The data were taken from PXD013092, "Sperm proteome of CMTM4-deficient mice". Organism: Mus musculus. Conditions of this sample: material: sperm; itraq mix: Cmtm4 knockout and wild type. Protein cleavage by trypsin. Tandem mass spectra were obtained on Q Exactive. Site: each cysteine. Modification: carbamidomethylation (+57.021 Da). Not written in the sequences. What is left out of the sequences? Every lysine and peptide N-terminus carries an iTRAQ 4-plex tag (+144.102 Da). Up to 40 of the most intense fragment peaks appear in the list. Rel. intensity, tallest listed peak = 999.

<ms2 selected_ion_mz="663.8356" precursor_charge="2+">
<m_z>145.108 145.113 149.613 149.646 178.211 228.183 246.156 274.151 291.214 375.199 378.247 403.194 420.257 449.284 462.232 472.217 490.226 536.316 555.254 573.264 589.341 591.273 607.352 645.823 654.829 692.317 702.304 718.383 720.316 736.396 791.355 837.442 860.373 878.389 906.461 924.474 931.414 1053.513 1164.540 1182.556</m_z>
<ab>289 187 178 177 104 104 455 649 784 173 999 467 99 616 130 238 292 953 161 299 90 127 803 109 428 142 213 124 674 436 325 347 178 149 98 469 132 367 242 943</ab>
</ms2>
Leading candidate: EESTEASASK (99%)
Formula: C48[13C]6H91N13[15N]2O23; Monoisotopic mass: 1325.6554 Da; Precursor error: +0.9 ppm; Explained intensity: 83%; Bond coverage: 9 of 9; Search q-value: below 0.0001; Residues the ladder does not order: none
Fragment annotation: 291.21: y1; 378.25: y2; 449.28: y3; 536.32: y4; 607.35: y5; 736.40: y6; 837.44: y7; 924.47: y8; 1053.51: y9; 274.15: b1; 403.19: b2; 490.23: b3; 591.27: b4; 720.32: b5; 791.36: b6; 878.39: b7; 589.34: y5-H2O; 718.38: y6-H2O; 906.46: y8-H2O; 472.22: b3-H2O; 573.26: b4-H2O; 702.30: b5-H2O; 860.37: b7-H2O; 931.41: b8-H2O; 246.16: a1; 375.20: a2; 462.23: a3; 692.32: a5; 654.83: prec-H2O 2+; 145.11: whole tag